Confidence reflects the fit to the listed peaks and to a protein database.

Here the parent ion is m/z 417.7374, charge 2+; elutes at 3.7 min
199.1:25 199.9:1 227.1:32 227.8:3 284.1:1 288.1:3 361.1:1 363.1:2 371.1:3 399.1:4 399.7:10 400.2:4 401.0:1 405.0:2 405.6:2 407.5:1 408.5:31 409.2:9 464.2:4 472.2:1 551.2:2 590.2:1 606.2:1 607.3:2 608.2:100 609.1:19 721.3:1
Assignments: a2 (199.1), b2 (227.1), y3 (363.1), b4 (371.1), precursor-H2O^2 (408.5), y4 (464.2), b5 (472.2), y6 (608.2), y6 M+1 (609.1)
Candidate peptides:
- LIGSTTSR	99%
Modified residues: none
Chemical formula: C34H63N11O13
Calculated monoisotopic mass: 833.4607 Da
Matched intensity: 81%
From protein: C4b-binding protein alpha chain (C4BPA, P04003)
Position in protein: 146-153
Measured neutral mass: 833.460 Da
Specificity: one end was not made by the enzyme

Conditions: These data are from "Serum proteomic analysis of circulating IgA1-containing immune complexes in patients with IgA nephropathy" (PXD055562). Organism(s): Homo sapiens. The enzyme used for digestion was trypsin. These spectra were measured on LTQ Orbitrap Velos. Fragment tolerance: 0.5 m/z.